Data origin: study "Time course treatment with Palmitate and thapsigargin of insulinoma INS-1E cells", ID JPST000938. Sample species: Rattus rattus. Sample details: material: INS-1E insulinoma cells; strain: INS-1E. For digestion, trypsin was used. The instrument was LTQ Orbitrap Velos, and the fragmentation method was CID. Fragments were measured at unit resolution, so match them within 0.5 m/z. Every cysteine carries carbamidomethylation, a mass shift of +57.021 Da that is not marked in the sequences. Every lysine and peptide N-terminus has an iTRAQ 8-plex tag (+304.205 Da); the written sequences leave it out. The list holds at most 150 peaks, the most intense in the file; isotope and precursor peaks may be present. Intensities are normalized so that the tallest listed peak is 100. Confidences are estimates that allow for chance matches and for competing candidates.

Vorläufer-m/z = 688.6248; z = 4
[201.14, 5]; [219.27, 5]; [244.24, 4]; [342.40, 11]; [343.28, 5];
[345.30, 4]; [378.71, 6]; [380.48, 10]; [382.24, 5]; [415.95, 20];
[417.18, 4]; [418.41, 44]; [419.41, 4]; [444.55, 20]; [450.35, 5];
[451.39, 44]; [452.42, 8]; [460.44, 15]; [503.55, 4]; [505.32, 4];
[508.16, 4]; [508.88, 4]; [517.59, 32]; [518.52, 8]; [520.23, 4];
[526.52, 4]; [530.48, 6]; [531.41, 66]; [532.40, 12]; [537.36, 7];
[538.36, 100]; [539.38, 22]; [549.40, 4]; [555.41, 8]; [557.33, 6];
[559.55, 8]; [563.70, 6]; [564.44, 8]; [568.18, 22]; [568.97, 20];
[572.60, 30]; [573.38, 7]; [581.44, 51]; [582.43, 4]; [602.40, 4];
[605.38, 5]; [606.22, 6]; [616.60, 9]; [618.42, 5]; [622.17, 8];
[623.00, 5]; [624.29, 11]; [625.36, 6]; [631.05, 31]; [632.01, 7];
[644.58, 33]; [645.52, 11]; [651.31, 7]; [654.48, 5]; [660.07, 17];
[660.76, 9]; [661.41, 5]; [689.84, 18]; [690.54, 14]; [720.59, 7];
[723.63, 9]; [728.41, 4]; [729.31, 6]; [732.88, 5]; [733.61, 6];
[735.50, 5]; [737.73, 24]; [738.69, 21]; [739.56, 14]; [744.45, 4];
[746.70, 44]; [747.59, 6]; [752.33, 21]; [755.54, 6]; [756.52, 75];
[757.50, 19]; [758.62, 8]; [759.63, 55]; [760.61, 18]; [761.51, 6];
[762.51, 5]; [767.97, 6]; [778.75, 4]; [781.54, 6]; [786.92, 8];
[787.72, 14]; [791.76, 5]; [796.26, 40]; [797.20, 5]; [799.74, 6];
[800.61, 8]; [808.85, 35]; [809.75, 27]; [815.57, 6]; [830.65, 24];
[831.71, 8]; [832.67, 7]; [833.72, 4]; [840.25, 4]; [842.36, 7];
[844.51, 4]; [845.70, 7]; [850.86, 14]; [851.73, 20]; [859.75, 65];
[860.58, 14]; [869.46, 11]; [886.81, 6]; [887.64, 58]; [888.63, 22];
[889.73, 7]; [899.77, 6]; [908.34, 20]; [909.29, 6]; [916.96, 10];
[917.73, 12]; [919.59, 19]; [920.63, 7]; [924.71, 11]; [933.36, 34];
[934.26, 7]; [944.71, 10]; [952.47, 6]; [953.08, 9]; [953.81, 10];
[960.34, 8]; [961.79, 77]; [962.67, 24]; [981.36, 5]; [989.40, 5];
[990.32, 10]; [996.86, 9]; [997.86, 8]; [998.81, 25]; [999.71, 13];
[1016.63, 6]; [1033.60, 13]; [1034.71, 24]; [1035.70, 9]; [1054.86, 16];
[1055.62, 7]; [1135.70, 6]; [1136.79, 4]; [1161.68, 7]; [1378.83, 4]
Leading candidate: ILLDAGFTNELVQNYW[Dioxidation]SK (90%)
Elemental formula: C112[13C]14H195N29[15N]2O37 | Mass error: -1.4 ppm | Matched intensity: 58% | Backbone bonds with an ion: 17 of 17 | Protein match: Voltage-dependent calcium channel subunit alpha-2/delta-1 (Cacna2d1, P54290)
Ion assignments:
b(1) 418.41
b(1) 13C 419.41
y(1) 451.39
y(1) 13C 452.42
y(4)++ 460.44
a(2) 503.55
y(5)++ 517.59
b(2) 531.41
b(2) 13C 532.40
y(2) 538.36
y(2) 13C 539.38
y(6)++ 581.44
a(3) or b(9)-H2O++ 616.60
y(7)++ 631.05
b(3) 644.58
b(3) 13C 645.52
b(11)-H2O++ 737.73
b(11)++ 746.70
y(9)++ 752.33
y(3) 756.52
y(3) 13C 757.50
b(4) 759.63
b(4) 13C 760.61
b(12)++ 796.26
y(10)++ 808.85
b(5) 830.65
b(5) 13C 831.71
y(11)++ 859.75
b(6) 887.64
b(6) 13C 888.63
y(4) 919.59
y(4) 13C 920.63
y(12)++ 933.36
y(13)++ 961.79
b(15)++ 998.81
y(5) 1033.60
b(7) 1034.71
b(7) 13C 1035.70
y(15)++ 1054.86
b(8) 1135.70
b(8) 13C 1136.79
y(6) 1161.68
b(10) 1378.83